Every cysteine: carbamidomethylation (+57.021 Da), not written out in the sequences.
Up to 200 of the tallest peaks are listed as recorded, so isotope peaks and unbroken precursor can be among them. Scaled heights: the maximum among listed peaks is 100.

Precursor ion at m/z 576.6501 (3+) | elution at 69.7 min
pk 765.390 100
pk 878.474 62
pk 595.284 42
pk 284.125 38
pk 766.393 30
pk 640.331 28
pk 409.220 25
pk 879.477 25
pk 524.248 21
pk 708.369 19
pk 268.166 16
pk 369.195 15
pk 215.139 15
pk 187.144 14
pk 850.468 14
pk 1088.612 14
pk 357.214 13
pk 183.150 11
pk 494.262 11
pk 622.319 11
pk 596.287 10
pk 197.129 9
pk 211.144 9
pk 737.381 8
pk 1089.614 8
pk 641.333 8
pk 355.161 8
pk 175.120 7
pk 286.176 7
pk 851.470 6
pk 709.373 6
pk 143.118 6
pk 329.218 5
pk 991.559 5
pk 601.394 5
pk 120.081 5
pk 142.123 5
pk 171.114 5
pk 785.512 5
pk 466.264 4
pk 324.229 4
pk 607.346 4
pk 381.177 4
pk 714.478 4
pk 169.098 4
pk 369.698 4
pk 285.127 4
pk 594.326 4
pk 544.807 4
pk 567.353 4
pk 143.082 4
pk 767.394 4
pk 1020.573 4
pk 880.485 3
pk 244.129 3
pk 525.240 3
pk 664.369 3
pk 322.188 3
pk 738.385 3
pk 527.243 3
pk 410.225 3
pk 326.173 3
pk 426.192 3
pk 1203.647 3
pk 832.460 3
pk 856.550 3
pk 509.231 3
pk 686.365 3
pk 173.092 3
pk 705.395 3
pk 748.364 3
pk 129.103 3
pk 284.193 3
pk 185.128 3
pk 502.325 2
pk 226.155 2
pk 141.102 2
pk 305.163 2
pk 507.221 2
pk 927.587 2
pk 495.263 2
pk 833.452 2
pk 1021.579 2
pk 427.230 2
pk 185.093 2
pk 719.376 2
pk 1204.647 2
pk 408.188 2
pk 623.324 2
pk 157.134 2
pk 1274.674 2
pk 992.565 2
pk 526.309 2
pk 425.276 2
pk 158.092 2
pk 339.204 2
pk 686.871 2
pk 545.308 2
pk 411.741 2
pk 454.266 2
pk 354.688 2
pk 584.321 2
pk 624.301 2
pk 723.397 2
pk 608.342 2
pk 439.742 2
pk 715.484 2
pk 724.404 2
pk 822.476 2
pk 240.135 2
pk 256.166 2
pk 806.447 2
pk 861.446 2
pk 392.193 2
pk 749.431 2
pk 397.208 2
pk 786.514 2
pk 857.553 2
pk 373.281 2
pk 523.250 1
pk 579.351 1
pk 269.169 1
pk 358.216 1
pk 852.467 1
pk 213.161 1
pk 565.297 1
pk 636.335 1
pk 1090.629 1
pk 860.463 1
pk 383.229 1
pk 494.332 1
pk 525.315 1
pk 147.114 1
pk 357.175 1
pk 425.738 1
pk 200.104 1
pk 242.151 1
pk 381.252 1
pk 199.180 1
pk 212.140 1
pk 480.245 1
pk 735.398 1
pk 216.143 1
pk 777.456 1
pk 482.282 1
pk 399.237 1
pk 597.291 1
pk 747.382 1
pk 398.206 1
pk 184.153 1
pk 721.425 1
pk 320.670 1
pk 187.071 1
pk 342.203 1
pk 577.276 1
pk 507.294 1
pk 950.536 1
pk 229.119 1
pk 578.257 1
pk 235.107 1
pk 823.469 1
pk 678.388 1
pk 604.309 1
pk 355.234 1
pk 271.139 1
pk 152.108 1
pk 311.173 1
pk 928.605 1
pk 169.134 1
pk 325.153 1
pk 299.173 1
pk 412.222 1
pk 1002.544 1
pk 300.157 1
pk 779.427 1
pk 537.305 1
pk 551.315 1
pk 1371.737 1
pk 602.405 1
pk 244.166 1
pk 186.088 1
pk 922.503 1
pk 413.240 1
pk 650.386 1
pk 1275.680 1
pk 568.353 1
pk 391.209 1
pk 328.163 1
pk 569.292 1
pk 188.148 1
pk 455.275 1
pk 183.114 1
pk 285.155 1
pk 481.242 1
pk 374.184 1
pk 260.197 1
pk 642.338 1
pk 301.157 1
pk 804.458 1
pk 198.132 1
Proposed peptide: ITAAPADPILGLADSFR
Chance of being right: 99%
Modifications: none | Theoretical neutral mass: 1726.9254 Da | Matched intensity: 84% | Bonds covered: 15 of 16 | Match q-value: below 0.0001 | Neutral mass: 1726.928 Da | Residues the ladder does not order: I1-T2
Fragment assignments:
120.08,immonium F
141.10,internal-AP-CO
143.08,internal-AA
143.12,internal-LG-CO
157.13,internal-LA-CO
158.09,y1-NH3
169.10,internal-AP
171.11,internal-LG
173.09,internal-TA
175.12,y1
183.15,internal-PI-CO
184.15,internal-PI-CO isotope
185.13,internal-LA
187.07,internal-AD
187.14,a2
188.15,a2 isotope
197.13,b2-H2O
198.13,b2-H2O isotope
211.14,internal-PI
215.14,b2
216.14,b2 isotope
235.11,internal-SF
240.14,internal-AAP
242.15,internal-GLA
244.13,internal-TAA
268.17,b3-H2O
269.17,b3-H2O isotope
284.13,internal-PAD
284.19,internal-ILG
285.13,internal-PAD isotope
286.18,b3
300.16,internal-LAD
305.16,y2-NH3
311.17,internal-AAPA
322.19,y2
324.23,internal-PIL
326.17,internal-DPI
329.22,a4
339.20,b4-H2O
354.69,y6++
355.16,internal-APAD
355.23,internal-LGLA
357.18,internal-GLAD
357.21,b4
358.22,b4 isotope
381.18,internal-PADP
381.25,internal-PILG
391.21,y3-H2O
392.19,y3-NH3
397.21,internal-ADPI
398.21,internal-ADPI isotope
409.22,y3
410.23,y3 isotope
439.74,y8++
454.27,b5
455.28,b5 isotope
494.26,internal-PADPI
494.33,internal-PILGL
495.26,internal-PADPI isotope
507.22,y4-NH3
507.29,b6-H2O
524.25,y4
544.81,y10++
545.31,y10++ isotope
578.26,y5-NH3
595.28,y5
596.29,y5 isotope
597.29,y5 2nd isotope
607.35,internal-PADPIL
608.34,internal-PADPIL isotope
622.32,b7-H2O
623.32,b7-H2O isotope
640.33,b7
641.33,b7 isotope
642.34,b7 2nd isotope
686.37,y13++
686.87,y13++ isotope
708.37,y6
709.37,y6 isotope
719.38,b8-H2O
737.38,b8
738.39,b8 isotope
747.38,y7-H2O
748.36,y7-NH3
765.39,y7
766.39,y7 isotope
767.39,y7 2nd isotope
822.48,a9
823.47,a9 isotope
832.46,b9-H2O
833.45,b9-H2O isotope
850.47,b9
851.47,b9 isotope
852.47,b9 2nd isotope
860.46,y8-H2O
861.45,y8-NH3
878.47,y8
879.48,y8 isotope
880.49,y8 2nd isotope
991.56,y9
992.57,a11
1020.57,b11
1021.58,b11 isotope
1088.61,y10
1089.61,y10 isotope
1090.63,y10 2nd isotope
1203.65,y11
1204.65,y11 isotope
1274.67,y12
1275.68,y12 isotope
1371.74,y13

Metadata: The material is from Photorhabdus laumondii. The protease here was trypsin. These spectra were measured on Q Exactive.